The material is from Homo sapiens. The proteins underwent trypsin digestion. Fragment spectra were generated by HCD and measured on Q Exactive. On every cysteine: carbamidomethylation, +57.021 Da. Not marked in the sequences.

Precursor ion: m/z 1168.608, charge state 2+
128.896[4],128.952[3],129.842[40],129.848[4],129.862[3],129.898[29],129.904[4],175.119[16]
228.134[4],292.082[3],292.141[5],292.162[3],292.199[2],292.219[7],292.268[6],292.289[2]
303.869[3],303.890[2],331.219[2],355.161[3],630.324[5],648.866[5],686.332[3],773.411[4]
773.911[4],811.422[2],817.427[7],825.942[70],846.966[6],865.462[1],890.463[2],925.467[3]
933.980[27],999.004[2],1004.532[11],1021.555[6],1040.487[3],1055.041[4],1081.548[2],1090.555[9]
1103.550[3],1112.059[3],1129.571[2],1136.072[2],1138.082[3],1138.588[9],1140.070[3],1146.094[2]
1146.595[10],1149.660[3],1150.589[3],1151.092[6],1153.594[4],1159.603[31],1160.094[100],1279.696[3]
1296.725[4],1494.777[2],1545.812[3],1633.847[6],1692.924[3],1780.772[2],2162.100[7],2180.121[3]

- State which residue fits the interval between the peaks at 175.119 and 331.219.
  The distance between the peaks is 156.100, which fits the residue mass of arginine (R), 156.101.

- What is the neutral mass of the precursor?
  With 1.00728 as the proton mass, (m/z − 1.00728) × 2 = 2335.201 Da.

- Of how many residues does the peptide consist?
  Peptide length = 20 residues.

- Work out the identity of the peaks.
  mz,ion
175.12,y1
331.22,y2
811.42,y7
1021.56,y9
1149.66,y10
1296.73,y11
648.87,y11++
825.94,y14++
890.46,y15++
933.98,y16++
1055.04,y18++
1112.06,y19++
228.13,b2
686.33,b6
1040.49,b9
2162.10,b19
1081.55,b19++
1004.53,y9-NH3
1279.70,y11-NH3
1633.85,y14-NH3
817.43,y14-NH3++
925.47,y16-NH3++
1103.55,y19-NH3++
1159.60,parent-H2O++
1160.09,parent-NH3++
355.16,int(EPQ)
630.32,int(PQEFK)

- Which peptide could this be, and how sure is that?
  1. INLESEPQEFKPIGTAHNRR: 0.99

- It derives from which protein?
  Isoform 2 of PDZ and LIM domain protein 3 (PDLIM3, Q53GG5-2), residues 103 to 122; the same sequence is also encoded elsewhere (other genes: 1).

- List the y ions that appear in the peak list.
  y1, y2, y7, y9, y10, y11, y14, y15, y16, y18 and y19.

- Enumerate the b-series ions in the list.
  b2, b6, b9 and b19.

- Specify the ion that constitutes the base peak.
  The signal at m/z 1160.094 is annotated parent-NH3++: the whole peptide after loss of ammonia.